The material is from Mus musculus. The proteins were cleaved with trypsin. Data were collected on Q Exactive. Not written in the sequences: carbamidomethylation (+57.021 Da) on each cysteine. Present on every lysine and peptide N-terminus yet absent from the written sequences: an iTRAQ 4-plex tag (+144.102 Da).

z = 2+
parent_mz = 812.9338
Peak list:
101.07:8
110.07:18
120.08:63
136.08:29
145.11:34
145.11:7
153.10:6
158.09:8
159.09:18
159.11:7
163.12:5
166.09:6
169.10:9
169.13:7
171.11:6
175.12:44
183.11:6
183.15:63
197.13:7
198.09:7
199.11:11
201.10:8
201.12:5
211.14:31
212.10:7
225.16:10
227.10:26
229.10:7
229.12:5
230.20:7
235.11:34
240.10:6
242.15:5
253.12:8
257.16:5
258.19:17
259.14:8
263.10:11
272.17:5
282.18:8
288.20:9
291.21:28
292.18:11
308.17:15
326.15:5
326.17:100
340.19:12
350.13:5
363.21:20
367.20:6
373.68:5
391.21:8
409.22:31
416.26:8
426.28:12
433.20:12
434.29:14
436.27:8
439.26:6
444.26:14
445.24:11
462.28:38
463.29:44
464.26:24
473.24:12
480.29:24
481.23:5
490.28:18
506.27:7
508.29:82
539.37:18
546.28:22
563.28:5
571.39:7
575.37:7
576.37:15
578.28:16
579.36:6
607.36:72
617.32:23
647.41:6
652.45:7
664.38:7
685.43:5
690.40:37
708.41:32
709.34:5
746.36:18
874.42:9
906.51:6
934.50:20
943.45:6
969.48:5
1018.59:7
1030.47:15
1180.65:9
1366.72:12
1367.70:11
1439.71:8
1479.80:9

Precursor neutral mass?
First m/z − 1.00728, then × 2: 1623.853 Da.

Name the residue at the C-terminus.
Serine, S.

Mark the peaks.
  253.12 y2
  481.23 y4
  578.28 y5
  308.17 b1
  409.22 b2
  508.29 b3
  607.36 b4
  708.41 b5
  934.50 b7
  235.11 y2-H2O
  350.13 y3-H2O
  391.21 b2-H2O
  490.28 b3-H2O
  690.40 b5-H2O
  480.29 a3
  579.36 a4
  906.51 a7
  326.17 int PID
  340.19 int PEL
  439.26 int LPID
  473.24 int PIDF
  120.08 F immonium
  136.08 Y immonium
  145.11 cleaved tag

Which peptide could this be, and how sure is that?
{"YTVVTPELPIDFS": "almost certain, 99%"}

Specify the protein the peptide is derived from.
Transmembrane protein 135 (Tmem135, Q9CYV5), residues 446 to 458.

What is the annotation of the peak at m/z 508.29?
The peak at m/z 508.29 comes from b3, that is, the first 3 residues (YTV), charge 1+.

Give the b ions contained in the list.
b1, b2, b3, b4, b5 and b7.